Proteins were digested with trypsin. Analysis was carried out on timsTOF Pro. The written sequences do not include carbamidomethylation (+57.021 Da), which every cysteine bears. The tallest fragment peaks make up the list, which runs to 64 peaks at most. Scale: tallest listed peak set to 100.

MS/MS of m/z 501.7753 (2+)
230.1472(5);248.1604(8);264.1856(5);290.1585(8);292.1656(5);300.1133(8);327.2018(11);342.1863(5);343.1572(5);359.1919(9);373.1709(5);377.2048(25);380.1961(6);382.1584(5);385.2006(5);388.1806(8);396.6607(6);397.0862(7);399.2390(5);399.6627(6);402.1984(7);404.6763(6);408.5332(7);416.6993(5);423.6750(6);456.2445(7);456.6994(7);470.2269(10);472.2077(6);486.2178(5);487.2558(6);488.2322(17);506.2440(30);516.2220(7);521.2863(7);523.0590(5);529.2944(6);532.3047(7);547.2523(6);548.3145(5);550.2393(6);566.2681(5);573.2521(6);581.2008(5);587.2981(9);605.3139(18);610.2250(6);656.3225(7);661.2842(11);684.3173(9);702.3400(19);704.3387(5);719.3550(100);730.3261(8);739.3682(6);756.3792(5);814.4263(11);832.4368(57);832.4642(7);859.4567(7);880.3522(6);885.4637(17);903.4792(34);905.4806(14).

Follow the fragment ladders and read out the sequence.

Given a precursor m/z of 501.7753 and a charge of 2+, the neutral mass equals 1001.536 Da.

y fragments, read from the C-terminus, starting with one water and one proton (19.018):
y2 248.1604: +229.1426 = a mass that would fit K + T
y3 377.2048: +129.0444 = E
y4 506.2440: +129.0392 = E
y5 605.3139: +99.0699 = V
y6 719.3550: +114.0411 = N
y7 832.4368: +113.0818 = L/I
y8 903.4792: +71.0424 = A
From the final y ion to the whole peptide (MH+): 99.06 = V

Combined: VALNVEE[229.1426 Da]. These steps give only the mass of each gap. L is written for L/I.

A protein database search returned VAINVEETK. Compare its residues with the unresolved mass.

Gap 229.1426 -> TK (229.143)
Whole peptide: calculated 1001.539 Da, measured 1001.536.

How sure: secure, 99%
Marked peaks: y2 = 248.16 | y3 = 377.20 | y4 = 506.24 | y5 = 605.31 | y6 = 719.36 | y7 = 832.44 | y8 = 903.48 | y2-H2O = 230.15 | y3-H2O = 359.19 | y4-H2O = 488.23 | y5-H2O = 587.30 | y6-NH3 = 702.34 | y7-H2O = 814.43 | y8-H2O = 885.46 | internal INV = 327.20 | internal INVE = 456.24